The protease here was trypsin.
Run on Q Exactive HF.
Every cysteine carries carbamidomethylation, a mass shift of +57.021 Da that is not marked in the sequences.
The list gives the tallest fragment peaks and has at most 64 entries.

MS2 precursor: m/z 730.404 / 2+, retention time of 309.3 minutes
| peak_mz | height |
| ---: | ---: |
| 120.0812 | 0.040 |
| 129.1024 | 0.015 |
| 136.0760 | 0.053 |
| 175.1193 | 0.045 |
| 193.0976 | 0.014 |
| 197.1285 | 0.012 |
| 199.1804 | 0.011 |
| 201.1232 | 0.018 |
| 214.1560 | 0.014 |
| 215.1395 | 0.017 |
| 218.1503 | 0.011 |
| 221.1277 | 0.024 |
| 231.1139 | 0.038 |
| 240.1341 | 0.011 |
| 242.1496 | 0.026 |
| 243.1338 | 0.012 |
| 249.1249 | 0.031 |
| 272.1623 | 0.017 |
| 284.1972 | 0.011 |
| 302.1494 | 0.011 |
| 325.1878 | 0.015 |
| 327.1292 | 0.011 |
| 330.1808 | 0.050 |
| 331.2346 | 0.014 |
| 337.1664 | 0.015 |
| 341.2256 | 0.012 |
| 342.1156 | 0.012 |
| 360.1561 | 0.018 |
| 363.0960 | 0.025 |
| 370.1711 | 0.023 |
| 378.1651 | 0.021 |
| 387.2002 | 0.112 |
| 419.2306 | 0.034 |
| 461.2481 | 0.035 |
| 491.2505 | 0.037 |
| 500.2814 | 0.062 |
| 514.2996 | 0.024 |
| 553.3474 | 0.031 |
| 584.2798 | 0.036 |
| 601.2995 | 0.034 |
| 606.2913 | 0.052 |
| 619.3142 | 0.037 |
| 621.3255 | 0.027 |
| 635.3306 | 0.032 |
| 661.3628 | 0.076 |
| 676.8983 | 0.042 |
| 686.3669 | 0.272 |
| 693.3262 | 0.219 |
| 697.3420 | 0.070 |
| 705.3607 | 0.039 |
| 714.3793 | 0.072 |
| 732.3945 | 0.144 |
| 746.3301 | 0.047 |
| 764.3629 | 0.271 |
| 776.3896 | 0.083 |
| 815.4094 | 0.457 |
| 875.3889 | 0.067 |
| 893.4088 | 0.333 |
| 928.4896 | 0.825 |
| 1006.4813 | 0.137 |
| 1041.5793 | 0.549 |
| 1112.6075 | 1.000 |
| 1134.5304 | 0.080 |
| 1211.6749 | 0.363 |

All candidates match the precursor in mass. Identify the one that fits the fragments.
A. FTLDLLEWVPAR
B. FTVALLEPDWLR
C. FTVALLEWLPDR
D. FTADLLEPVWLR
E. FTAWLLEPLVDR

Option: C; peptide: FTVALLEWLPDR. Totals of matched b and y ions: 3 for A, 9 for B, 11 for C, 4 for D and 5 for E.

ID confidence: 0.99
Labelled peaks: 120.0812 immonium F | 175.1193 y1 | 201.1232 internal TV | 215.1395 internal LE-CO | 221.1277 a2 | 231.1139 b2-H2O | 243.1338 internal LE | 249.1249 b2 | 272.1623 internal TVA | 284.1972 internal VAL | 330.1808 b3-H2O | 370.1711 y3-NH3 | 387.2002 y3 | 419.2306 b4 | 500.2814 y4 | 514.2996 b5-H2O | 686.3669 y5 | 815.4094 y6 | 928.4896 y7 | 1041.5793 y8 | 1112.6075 y9 | 1211.6749 y10